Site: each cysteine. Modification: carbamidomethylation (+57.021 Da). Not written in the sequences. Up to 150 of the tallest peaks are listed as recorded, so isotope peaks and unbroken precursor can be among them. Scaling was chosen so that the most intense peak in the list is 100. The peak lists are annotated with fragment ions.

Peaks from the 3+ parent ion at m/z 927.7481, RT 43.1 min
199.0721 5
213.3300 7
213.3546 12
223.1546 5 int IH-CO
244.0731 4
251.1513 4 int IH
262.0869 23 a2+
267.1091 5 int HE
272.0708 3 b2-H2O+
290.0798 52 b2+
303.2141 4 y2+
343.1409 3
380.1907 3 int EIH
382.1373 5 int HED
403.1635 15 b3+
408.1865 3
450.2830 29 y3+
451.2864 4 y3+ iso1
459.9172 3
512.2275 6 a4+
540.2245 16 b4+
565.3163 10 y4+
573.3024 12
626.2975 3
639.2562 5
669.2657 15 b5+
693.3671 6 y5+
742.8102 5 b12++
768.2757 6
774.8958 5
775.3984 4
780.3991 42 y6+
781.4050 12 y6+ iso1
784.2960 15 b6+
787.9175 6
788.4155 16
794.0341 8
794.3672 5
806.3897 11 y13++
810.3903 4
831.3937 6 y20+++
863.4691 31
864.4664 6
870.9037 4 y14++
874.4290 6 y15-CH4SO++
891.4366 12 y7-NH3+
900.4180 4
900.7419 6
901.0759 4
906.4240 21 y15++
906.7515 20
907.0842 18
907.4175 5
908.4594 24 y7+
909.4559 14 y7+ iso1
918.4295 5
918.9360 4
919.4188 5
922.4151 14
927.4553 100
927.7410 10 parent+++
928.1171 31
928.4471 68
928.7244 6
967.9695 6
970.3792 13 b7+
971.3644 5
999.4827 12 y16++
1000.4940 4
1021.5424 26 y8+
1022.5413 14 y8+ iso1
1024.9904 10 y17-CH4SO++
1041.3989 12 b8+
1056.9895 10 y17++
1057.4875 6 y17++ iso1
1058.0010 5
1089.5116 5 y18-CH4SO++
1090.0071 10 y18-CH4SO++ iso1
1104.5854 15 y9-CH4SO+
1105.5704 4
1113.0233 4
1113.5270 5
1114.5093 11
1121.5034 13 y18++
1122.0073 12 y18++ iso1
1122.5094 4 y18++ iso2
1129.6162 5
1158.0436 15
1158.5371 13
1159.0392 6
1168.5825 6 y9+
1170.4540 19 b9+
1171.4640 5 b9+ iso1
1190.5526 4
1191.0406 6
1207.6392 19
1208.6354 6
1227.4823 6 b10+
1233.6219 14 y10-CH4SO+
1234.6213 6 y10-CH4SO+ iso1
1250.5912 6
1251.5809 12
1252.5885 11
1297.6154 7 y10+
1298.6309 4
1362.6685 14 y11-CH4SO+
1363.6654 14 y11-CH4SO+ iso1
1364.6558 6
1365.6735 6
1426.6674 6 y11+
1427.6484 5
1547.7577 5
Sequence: CEIHEDWAEGKEEM[Oxidation]LQSQDFKR
How sure: 0.99
Other candidates: none
Mods: oxidation on M14
Elemental formula: C117H177N33O42S2
Mass error: +2.0 ppm
Cleavages seen: 19 of 21
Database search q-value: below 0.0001
Organism: Dreissena polymorpha
Measured neutral mass: 2780.222 Da
Stretches of unproven order: C1-E2, K21-R22

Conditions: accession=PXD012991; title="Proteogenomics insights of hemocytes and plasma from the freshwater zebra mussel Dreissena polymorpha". Taxonomy: Dreissena polymorpha. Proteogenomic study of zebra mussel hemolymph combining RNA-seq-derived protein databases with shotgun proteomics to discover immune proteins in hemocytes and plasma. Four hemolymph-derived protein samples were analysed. Digestion protease: trypsin. Instrument for these spectra: Q Exactive.